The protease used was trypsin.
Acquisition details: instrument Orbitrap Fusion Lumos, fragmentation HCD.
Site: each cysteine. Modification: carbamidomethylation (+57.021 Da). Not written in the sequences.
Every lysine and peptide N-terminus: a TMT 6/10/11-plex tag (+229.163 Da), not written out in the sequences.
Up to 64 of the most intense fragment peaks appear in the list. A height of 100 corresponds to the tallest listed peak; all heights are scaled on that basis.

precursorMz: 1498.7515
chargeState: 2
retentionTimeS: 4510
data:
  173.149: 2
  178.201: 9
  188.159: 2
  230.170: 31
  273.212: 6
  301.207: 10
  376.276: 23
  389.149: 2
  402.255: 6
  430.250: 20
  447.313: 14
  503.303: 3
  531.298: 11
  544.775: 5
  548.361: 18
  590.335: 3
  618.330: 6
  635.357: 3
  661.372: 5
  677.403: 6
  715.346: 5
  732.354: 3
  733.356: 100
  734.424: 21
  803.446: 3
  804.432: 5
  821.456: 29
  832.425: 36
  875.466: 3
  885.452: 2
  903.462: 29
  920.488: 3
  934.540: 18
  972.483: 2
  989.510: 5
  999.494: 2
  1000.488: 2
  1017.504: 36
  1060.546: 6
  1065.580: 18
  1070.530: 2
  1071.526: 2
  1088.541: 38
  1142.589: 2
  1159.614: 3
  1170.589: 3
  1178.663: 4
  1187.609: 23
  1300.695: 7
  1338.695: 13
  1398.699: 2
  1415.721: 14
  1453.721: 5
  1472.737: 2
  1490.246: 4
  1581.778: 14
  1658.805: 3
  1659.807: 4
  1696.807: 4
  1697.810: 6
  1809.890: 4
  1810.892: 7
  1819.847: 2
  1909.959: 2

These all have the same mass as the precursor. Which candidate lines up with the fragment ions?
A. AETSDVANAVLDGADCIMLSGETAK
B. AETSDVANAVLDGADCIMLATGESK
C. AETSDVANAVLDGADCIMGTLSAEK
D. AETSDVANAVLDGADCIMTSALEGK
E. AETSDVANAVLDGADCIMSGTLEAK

A, i.e. AETSDVANAVLDGADCIMLSGETAK. In terms of matched b and y ions, the counts are 28 for A, 24 for B, 23 for C, 23 for D and 24 for E.

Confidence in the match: 99%
Peak labels: 230.170 [tag ion], 273.212 [a1], 301.207 [b1], 376.276 [y1], 389.149 [DCI internal], 402.255 [a2], 430.250 [b2], 447.313 [y2], 503.303 [a3], 531.298 [b3], 548.361 [y3], 590.335 [a4], 618.330 [b4], 677.403 [y4], 715.346 [b5-H2O], 733.356 [b5], 734.424 [y5], 803.446 [y6-H2O], 804.432 [y6-NH3], 821.456 [y6], 832.425 [b6], 875.466 [a7], 885.452 [b7-H2O], 903.462 [b7], 934.540 [y7], 989.510 [a8], 999.494 [b8-H2O], 1017.504 [b8], 1060.546 [a9], 1065.580 [y8], 1070.530 [b9-H2O], 1071.526 [b9-H2O M+1], 1088.541 [b9], 1159.614 [a10], 1170.589 [b10-NH3], 1178.663 [y9], 1187.609 [b10], 1300.695 [b11], 1338.695 [y10], 1398.699 [b12-NH3], 1415.721 [b12], 1453.721 [y11], 1472.737 [b13], 1490.246 [precursor-NH3++], 1581.778 [y13], 1658.805 [b15], 1659.807 [b15 M+1], 1696.807 [y14], 1697.810 [y14 M+1], 1809.890 [y15], 1810.892 [y15 M+1]